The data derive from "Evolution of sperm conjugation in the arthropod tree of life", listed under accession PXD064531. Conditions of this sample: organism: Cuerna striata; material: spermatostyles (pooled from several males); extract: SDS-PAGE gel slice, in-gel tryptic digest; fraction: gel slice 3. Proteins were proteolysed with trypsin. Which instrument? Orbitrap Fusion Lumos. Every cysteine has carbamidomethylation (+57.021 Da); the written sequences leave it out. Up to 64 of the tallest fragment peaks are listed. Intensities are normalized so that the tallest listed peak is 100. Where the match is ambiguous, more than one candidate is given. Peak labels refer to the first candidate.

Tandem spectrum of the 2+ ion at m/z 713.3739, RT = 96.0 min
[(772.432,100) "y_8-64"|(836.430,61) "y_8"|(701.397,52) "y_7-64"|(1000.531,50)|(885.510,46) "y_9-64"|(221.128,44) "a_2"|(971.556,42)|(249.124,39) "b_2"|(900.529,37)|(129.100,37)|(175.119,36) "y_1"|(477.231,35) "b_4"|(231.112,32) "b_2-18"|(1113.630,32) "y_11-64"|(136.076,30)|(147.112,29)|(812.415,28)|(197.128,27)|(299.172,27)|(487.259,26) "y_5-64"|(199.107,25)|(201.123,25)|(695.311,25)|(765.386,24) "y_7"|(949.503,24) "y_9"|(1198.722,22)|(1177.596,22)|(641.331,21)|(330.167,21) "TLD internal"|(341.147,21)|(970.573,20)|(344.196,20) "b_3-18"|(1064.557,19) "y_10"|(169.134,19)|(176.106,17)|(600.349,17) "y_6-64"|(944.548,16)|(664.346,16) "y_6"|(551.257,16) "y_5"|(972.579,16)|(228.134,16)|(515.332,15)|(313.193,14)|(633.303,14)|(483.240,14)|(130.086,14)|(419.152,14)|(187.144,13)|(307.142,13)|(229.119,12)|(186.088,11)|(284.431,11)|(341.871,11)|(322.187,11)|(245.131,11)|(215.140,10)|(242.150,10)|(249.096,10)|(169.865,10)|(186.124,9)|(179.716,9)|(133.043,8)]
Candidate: FTLDIATLTGAM[+15.9949]R (firm)
Mods: oxidation on M12
Calculated mass: 1424.7334 Da
Error: -0.1 ppm
Matched intensity: 45%
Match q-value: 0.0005
Stretches of unproven order: F1-T2, T9-M12